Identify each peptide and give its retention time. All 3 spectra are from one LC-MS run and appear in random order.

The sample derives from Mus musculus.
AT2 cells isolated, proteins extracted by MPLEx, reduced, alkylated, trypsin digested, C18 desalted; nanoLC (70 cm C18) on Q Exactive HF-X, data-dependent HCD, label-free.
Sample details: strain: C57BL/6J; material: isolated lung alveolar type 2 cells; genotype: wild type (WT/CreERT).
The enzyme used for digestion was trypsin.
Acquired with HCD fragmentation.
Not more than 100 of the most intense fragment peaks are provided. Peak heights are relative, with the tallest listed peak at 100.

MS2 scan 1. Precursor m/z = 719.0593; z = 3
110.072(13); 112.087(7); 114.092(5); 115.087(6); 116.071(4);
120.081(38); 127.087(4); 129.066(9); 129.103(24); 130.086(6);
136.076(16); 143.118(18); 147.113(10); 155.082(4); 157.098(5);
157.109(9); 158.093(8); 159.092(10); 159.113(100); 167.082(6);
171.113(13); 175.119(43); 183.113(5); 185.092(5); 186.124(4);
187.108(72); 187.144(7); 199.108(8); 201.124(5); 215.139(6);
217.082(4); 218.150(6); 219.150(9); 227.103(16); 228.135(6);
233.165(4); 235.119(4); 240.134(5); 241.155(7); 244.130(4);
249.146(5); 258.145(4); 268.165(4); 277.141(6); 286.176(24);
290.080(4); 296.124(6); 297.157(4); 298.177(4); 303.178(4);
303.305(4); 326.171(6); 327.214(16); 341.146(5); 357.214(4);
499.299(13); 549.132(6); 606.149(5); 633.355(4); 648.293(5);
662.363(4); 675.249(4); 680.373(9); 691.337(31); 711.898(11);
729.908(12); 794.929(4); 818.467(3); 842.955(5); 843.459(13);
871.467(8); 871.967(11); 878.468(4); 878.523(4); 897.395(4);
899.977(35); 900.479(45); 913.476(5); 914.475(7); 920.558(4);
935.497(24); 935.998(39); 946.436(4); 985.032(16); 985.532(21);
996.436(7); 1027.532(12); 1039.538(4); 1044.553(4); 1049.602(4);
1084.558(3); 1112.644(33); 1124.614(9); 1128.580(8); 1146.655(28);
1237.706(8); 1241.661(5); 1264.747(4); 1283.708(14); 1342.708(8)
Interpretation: SVVAGGPEVTLTPERYPVQR - 99%
Annotated peaks: a2 = 159.113 | b2 = 187.108 | y16^2+ iso1 = 900.479 | y1 = 175.119 | y17^2+ iso1 = 935.998 | y16^2+ = 899.977 | b3 = 286.176 | y17^2+ = 935.497 | y18^2+ iso1 = 985.532 | imm(Y) = 136.076 | y18^2+ = 985.032 | y4 = 499.299 | y12^2+ = 729.908 | y8-NH3 = 1027.532 | y15^2+ iso1 = 871.967 | y11^2+ = 680.373 | y1-H2O = 157.109 | y9-NH3 = 1128.580 | y1-NH3 = 158.093 | y11-NH3 = 1342.708 | y15^2+ = 871.467 | imm(R-NH3) = 112.087 | internal VAG = 228.135 | internal PEV = 326.171 | y14^2+ = 842.955 | internal GGPE = 341.146 | y10-NH3 = 1241.661 | b4 = 357.214 | y5 = 662.363 | y2 = 303.178 | b3-H2O = 268.165 | y8 = 1044.553 | y6 = 818.467
RT (min): 75.4

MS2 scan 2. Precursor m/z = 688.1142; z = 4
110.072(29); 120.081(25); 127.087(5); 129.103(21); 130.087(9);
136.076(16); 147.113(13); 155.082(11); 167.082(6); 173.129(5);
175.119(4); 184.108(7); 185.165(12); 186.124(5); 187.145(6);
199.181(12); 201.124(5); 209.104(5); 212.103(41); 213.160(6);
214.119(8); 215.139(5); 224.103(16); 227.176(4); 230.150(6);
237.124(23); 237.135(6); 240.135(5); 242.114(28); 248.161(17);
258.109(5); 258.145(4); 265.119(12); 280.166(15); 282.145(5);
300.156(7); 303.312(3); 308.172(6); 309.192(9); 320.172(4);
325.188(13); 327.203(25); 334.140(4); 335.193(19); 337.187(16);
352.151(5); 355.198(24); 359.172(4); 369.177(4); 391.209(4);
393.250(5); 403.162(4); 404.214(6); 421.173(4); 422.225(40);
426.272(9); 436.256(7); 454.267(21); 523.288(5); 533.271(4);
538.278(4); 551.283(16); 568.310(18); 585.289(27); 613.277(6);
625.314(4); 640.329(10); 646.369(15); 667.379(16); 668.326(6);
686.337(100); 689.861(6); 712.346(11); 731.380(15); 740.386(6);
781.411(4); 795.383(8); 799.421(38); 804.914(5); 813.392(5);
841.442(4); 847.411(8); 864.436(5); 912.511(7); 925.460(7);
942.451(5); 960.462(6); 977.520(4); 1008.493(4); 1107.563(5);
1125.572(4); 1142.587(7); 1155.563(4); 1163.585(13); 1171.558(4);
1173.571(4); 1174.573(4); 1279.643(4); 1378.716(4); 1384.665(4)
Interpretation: PGSIVNVSSMVAHVTFPNLITYSSTK - 99%
Annotated peaks: y6 = 686.337 | internal PN = 212.103 | y4 = 422.225 | y7 = 799.421 | imm(H) = 110.072 | b3 = 242.114 | y5 = 585.289 | a4 = 327.203 | imm(F) = 120.081 | b4 = 355.198 | internal TY-CO = 237.124 | b5 = 454.267 | y1-H2O = 129.103 | y3 = 335.193 | b6 = 568.310 | y2 = 248.161 | imm(Y) = 136.076 | b6-NH3 = 551.283 | b3-H2O = 224.103 | b4-H2O = 337.187 | b7 = 667.379 | b15-H2O^2+ = 731.380 | y1 = 147.113 | internal PNL = 325.188 | internal IV-CO = 185.165 | internal TY = 265.119 | internal LI-CO = 199.181 | b2 = 155.082 | b13^2+ = 640.329 | a5 = 426.272 | y1-NH3 = 130.087 | a3 = 214.119 | b12 = 1142.587 | y8 = 912.511 | internal PN-CO = 184.108 | b5-H2O = 436.256 | internal VAH = 308.172 | y6-H2O = 668.326 | y2-H2O = 230.150 | b14^2+ = 689.861 | internal IT-CO = 187.145 | b15^2+ = 740.386 | internal HV = 237.135 | y4-H2O = 404.214 | internal IV = 213.160 | internal IT = 215.139 | internal TYS = 352.151 | internal SI = 201.124 | b16-H2O^2+ = 804.914 | internal SI-CO = 173.129 | a2 = 127.087 | internal AH = 209.104 | internal GSI-H2O = 240.135 | internal GSI = 258.145 | b13 = 1279.643 | y7-H2O^2+ = 391.209 | y7-H2O = 781.411 | internal FPN = 359.172 | internal TYS-H2O = 334.140 | internal LI = 227.176 | b14 = 1378.716 | b12-NH3 = 1125.572 | b9 = 841.442
RT (min): 107.5

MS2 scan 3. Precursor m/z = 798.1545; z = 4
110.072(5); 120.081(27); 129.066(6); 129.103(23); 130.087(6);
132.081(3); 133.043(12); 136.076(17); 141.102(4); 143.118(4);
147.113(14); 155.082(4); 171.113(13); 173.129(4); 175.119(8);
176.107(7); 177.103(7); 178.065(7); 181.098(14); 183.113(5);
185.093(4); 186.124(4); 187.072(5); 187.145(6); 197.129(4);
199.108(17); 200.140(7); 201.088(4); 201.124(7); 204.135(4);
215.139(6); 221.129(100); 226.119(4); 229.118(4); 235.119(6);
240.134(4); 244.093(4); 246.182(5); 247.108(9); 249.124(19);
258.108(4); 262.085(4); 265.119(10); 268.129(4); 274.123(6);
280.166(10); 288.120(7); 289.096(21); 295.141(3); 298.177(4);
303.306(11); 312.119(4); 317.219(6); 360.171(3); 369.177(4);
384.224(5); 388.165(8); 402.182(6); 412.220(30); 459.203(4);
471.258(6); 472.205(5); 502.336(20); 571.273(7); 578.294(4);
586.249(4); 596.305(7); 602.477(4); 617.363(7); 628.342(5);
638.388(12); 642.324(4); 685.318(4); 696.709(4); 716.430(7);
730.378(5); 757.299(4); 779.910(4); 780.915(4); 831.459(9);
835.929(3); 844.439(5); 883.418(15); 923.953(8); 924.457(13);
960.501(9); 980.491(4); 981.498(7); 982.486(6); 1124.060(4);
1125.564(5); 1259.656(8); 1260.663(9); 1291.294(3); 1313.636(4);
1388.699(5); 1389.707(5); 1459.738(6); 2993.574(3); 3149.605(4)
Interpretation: TFPTVNPSTGEVIC[Carbamidomethyl]QVAEGNKEDVDK[Carbamidomethyl]AVK - 90%
Annotated peaks: a2 = 221.129 | internal PTVN = 412.220 | imm(F) = 120.081 | y1-H2O = 129.103 | y4 = 502.336 | b2 = 249.124 | y1 = 147.113 | y16^2+ iso1 = 924.457 | imm(C(cam)) = 133.043 | internal PTV-H2O = 280.166 | y11 iso1 = 1260.663 | y8 = 960.501 | y7 = 831.459 | y16^2+ = 923.953 | y11 = 1259.656 | internal C[Carbamidomethyl]QV = 388.165 | internal PSTGEV = 571.273 | y6 = 716.430 | y5 = 617.363 | internal TGE = 288.120 | internal PTVNPS = 596.305 | internal VDK[Carbamidomethyl]A = 471.258 | y13 = 1459.738 | internal IC[Carbamidomethyl]Q = 402.182 | y3 = 317.219 | y1-NH3 = 130.087 | internal PSTGE = 472.205 | y2 = 246.182 | y12 iso1 = 1389.707 | y12 = 1388.699 | y13^2+ = 730.378 | y24-H2O^2+ = 1313.636 | internal PTV = 298.177 | internal C[Carbamidomethyl]QVA = 459.203 | y17^2+ = 980.491 | internal AEG = 258.108 | b6-H2O = 642.324 | y14^2+ = 779.910
RT (min): 99.0